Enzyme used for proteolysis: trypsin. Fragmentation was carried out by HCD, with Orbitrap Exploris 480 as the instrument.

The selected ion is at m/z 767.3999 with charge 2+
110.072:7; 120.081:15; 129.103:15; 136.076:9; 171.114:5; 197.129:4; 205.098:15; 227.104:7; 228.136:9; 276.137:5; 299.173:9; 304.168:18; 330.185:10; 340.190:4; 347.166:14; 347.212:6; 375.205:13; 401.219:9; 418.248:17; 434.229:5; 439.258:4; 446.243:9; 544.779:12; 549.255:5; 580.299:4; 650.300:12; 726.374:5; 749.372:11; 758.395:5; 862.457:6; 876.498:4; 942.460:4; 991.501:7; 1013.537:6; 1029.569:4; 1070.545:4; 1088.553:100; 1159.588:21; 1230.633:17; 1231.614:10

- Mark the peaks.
  120.081 [immonium F] | 129.103 [y1-H2O] | 171.114 [internal VA] | 205.098 [b2] | 227.104 [internal PE] | 228.136 [internal GVA] | 299.173 [internal GVAA] | 304.168 [b3] | 340.190 [internal PEI] | 347.212 [a4] | 375.205 [b4] | 418.248 [a5] | 434.229 [y4] | 439.258 [internal PEIV] | 446.243 [b5] | 544.779 [y10^2] | 549.255 [y5] | 580.299 [y11^2] | 650.300 [y6] | 749.372 [y7] | 758.395 [precursor-H2O^2] | 862.457 [y8] | 991.501 [y9] | 1070.545 [y10-H2O] | 1088.553 [y10] | 1159.588 [y11] | 1230.633 [y12]

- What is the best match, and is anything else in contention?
  FGVAAPEIVTDATDK, probability 99%